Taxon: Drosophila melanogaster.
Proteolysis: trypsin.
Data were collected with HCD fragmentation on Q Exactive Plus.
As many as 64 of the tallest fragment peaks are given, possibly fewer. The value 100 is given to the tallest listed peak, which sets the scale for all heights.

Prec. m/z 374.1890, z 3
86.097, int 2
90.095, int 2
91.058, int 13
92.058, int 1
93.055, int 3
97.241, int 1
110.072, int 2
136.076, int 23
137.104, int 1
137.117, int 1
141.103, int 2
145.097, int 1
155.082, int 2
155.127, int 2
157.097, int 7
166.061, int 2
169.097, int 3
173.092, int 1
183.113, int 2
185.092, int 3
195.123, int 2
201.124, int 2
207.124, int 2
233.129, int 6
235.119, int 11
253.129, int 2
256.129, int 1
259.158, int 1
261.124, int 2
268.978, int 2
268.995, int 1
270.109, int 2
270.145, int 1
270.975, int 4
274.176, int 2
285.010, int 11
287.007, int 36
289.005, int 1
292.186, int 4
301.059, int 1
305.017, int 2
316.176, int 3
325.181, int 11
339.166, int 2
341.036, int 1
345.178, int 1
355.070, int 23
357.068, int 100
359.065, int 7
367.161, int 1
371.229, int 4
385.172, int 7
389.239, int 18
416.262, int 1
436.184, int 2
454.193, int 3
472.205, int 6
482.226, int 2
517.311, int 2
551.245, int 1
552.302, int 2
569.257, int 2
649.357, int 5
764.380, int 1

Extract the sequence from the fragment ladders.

Neutral precursor mass: 1119.545 Da, from m/z 374.1890 at charge 3+.

With water plus a proton (19.018) as the starting point, the y ladder from the C-terminus reads:
y1 155.127: +136.109 = K(+8.01)
y2 292.186: +137.059 = H
y3 389.239: +97.053 = P
y4 552.302: +163.063 = Y
y5 649.357: +97.055 = P
y6 764.380: +115.023 = D
Going from the last y ion to the whole peptide (MH+): 356.17 = a stretch that the mass alone does not identify

In the b series, reading runs from the N-terminus and begins at a proton (1.007):
b2 185.092: +184.085 = a gap, perhaps P + S
b3 256.129: +71.037 = A
b5 472.205: +216.076 = a gap, perhaps D + T, or E + S
b6 569.257: +97.052 = P

b 256.129 plus y 764.380 differs from the neutral mass plus two protons by 101.05 = T

From these steps alone: (184.085 Da)ATDPYPHK[Label:13C(6)15N(2)].

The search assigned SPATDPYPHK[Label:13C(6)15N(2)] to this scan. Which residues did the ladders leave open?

SP accounts for the 184.085 gap (calc. 184.085).
Its calculated mass is 1119.544 Da, and the precursor gives 1119.545.

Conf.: almost certain, 99%
Assignments: y1+ (155.127), y2+ (292.186), y3+ (389.239), y3++ (195.123), y4+ (552.302), y5+ (649.357), y5++ (325.181), y6+ (764.380), y9+++ (345.178), b2+ (185.092), b3+ (256.129), b5+ (472.205), b6+ (569.257), y1-H2O+ (137.117), y2-H2O+ (274.176), y3-H2O+ (371.229), b4-H2O+ (339.166), b5-H2O+ (454.193), b6-H2O+ (551.245), a2+ (157.097), int(PAT) (270.145), int(PATD) (385.172), int(PATDP) (482.226), immonium H (110.072), immonium Y (136.076)